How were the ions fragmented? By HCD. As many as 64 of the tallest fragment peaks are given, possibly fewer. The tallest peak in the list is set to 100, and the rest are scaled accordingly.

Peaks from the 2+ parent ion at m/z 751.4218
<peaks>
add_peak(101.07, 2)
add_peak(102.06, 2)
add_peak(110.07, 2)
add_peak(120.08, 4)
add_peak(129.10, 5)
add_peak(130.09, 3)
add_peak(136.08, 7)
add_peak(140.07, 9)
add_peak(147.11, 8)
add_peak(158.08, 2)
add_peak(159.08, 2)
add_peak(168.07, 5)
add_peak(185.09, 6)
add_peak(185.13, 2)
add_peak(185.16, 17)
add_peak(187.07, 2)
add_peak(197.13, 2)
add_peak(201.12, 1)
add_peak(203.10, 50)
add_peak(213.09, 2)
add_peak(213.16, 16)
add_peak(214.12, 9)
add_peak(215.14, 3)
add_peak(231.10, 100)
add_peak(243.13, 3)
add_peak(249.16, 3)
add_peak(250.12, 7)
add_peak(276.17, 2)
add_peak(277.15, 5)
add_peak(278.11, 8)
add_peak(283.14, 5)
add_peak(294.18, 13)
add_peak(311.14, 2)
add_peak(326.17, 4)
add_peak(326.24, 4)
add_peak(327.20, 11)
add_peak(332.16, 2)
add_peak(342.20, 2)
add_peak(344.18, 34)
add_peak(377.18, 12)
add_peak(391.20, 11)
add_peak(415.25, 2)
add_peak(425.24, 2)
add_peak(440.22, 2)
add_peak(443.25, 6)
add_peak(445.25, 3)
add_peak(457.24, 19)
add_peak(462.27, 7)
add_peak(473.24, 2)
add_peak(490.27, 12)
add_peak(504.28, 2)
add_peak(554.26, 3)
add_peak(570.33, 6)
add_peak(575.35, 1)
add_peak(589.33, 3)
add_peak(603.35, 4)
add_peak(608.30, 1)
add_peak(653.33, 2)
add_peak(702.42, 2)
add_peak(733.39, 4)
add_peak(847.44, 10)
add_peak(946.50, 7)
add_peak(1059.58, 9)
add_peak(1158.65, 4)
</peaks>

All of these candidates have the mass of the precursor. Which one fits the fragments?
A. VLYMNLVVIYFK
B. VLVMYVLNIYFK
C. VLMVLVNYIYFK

VLMVLVNYIYFK (C).

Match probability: 0.90
Peak annotations: 457.24 [y3], 185.16 [a2], 213.16 [b2], 294.18 [y2], 377.18 [int. VNY], 490.27 [int. LVNY], 391.20 [int. NYI], 327.20 [int. LVN], 847.44 [y6], 1059.58 [y8], 147.11 [y1], 946.50 [y7], 136.08 [Y immonium], 570.33 [y4], 277.15 [y2-NH3], 129.10 [y1-H2O], 120.08 [F immonium], 1158.65 [y9], 733.39 [y5], 130.09 [y1-NH3], 554.26 [int. NYIY], 440.22 [y3-NH3], 276.17 [y2-H2O]